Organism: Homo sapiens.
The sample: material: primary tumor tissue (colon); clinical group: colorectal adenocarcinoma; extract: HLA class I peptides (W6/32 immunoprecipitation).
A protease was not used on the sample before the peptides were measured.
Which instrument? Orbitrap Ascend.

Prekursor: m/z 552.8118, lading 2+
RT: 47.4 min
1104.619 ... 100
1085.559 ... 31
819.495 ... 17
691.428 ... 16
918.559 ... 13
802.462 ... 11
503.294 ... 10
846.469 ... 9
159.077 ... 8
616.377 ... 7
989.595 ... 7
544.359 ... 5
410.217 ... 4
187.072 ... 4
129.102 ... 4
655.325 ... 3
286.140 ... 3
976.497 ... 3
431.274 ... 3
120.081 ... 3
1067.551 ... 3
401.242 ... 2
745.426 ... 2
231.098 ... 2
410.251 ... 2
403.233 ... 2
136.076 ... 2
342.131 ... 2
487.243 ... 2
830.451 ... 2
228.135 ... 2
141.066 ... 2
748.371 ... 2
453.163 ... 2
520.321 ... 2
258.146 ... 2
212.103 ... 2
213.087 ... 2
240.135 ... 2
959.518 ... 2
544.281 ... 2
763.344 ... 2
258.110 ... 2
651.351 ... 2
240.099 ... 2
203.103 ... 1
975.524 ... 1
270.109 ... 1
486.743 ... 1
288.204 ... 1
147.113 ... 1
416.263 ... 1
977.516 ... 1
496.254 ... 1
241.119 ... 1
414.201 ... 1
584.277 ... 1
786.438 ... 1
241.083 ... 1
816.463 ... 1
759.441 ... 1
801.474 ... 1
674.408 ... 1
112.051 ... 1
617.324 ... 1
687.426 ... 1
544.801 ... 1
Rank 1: DAVQFIRQK
Certainty: 99%
Alternative assignments: n/a
Modified residues: none
Elemental formula: C49H81N15O14
Mass error: +0.3 ppm
Share of listed intensity explained: 61%
Order not shown by the fragments: none
Explained peaks: 120.081 -> imm(F) | 129.102 -> y1-H2O | 147.113 -> y1 | 159.077 -> a2 | 187.072 -> b2 | 258.146 -> a3 | 286.140 -> b3 | 410.251 -> y6^2 | 414.201 -> b4 | 431.274 -> y3 | 544.359 -> y4 | 674.408 -> y5-NH3 | 691.428 -> y5 | 802.462 -> y6-NH3 | 819.495 -> y6 | 830.451 -> b7 | 918.559 -> y7 | 989.595 -> y8 | 1104.619 -> prec